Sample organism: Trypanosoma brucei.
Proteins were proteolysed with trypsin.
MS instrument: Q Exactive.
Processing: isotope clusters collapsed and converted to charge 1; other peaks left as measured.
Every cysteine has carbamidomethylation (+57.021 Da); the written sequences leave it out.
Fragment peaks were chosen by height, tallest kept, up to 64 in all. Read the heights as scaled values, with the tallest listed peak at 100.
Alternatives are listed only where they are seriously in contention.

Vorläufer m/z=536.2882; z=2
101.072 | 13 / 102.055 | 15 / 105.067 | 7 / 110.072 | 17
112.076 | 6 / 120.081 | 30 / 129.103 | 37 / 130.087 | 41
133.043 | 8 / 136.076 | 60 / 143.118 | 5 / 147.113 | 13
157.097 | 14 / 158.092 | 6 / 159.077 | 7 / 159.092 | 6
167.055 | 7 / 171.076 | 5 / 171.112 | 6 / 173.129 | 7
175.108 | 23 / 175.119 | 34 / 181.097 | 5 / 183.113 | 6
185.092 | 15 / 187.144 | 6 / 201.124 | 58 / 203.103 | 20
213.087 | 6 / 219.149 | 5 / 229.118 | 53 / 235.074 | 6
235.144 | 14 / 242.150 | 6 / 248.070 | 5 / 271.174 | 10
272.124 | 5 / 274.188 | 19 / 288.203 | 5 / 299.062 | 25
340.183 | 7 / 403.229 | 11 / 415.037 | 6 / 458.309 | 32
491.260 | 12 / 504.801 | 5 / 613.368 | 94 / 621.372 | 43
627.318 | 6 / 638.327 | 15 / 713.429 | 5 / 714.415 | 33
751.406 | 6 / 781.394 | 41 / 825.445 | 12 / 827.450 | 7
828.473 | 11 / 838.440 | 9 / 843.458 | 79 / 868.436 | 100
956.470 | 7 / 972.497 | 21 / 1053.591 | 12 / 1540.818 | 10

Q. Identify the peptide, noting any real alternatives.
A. VEETPLEVR (confidence 99%)

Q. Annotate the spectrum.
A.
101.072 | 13 ? / 102.055 | 15 Imm-E / 105.067 | 7 ? / 110.072 | 17 ?
112.076 | 6 ? / 120.081 | 30 ? / 129.103 | 37 ? / 130.087 | 41 ?
133.043 | 8 ? / 136.076 | 60 ? / 143.118 | 5 ? / 147.113 | 13 ?
157.097 | 14 ? / 158.092 | 6 y1-NH3 / 159.077 | 7 ? / 159.092 | 6 ?
167.055 | 7 ? / 171.076 | 5 ? / 171.112 | 6 ? / 173.129 | 7 ?
175.108 | 23 ? / 175.119 | 34 y1 / 181.097 | 5 ? / 183.113 | 6 ?
185.092 | 15 ? / 187.144 | 6 ? / 201.124 | 58 a2 / 203.103 | 20 ?
213.087 | 6 ? / 219.149 | 5 ? / 229.118 | 53 b2 / 235.074 | 6 ?
235.144 | 14 ? / 242.150 | 6 ? / 248.070 | 5 ? / 271.174 | 10 ?
272.124 | 5 ? / 274.188 | 19 y2 / 288.203 | 5 ? / 299.062 | 25 ?
340.183 | 7 ? / 403.229 | 11 y3 / 415.037 | 6 ? / 458.309 | 32 ?
491.260 | 12 ? / 504.801 | 5 ? / 613.368 | 94 y5 / 621.372 | 43 ?
627.318 | 6 ? / 638.327 | 15 ? / 713.429 | 5 ? / 714.415 | 33 y6
751.406 | 6 ? / 781.394 | 41 ? / 825.445 | 12 y7-H2O / 827.450 | 7 ?
828.473 | 11 ? / 838.440 | 9 ? / 843.458 | 79 y7 / 868.436 | 100 ?
956.470 | 7 ? / 972.497 | 21 y8 / 1053.591 | 12 ? / 1540.818 | 10 ?

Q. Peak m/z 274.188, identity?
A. The peak at m/z 274.188 belongs to y2, i.e. the last 2 residues (VR), charge 1+.